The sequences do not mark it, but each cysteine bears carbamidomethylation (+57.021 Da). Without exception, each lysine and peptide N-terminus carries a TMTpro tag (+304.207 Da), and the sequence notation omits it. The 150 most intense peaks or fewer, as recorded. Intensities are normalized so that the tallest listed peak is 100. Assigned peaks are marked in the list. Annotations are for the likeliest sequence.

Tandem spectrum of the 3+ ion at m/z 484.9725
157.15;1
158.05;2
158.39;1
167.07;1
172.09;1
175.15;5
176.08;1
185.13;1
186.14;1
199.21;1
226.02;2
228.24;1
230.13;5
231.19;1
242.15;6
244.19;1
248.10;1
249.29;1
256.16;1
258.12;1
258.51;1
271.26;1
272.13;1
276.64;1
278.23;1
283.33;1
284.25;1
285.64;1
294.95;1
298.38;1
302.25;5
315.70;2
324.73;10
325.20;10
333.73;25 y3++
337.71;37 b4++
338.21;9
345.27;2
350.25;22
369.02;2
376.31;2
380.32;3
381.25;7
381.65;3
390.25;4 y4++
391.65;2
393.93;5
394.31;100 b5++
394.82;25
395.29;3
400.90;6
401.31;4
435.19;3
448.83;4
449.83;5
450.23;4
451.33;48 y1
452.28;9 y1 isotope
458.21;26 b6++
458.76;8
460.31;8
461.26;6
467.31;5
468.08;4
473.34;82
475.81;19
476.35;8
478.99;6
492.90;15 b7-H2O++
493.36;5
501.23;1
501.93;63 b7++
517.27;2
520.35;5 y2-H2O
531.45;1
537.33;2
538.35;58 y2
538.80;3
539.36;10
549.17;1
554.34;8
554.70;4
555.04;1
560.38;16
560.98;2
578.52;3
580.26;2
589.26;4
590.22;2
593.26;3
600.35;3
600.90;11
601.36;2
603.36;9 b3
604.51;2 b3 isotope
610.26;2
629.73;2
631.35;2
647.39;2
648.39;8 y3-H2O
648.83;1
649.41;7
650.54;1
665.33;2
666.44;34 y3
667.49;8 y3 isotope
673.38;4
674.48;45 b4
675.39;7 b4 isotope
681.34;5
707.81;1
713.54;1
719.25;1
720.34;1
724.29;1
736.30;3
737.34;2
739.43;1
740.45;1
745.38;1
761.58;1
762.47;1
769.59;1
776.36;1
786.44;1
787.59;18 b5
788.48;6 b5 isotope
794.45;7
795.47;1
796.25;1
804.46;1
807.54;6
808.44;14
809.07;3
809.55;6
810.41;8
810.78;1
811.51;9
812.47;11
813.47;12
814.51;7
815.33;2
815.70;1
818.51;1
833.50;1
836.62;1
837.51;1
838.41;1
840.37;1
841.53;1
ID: AVQALQSK
Match confidence: 99%
Modifications: only the fixed ones; Calculated mass: 1451.8957 Da; Mass error: -0.0 ppm; Share of listed intensity explained: 49%; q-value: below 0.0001; Neutral mass: 1451.896 Da; Order not fixed by the main ion series: A1-Q3

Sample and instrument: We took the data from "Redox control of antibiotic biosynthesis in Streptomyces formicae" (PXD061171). Organism(s): Streptomyces formicae. Conditions of this sample: material: whole-cell biomass; medium: SFM agar; time: 5 days growth. Digestion: trypsin. The mass spectrometer used was Orbitrap Eclipse, with CID as the fragmentation method. MS2 resolution: low (0.5 m/z tolerance).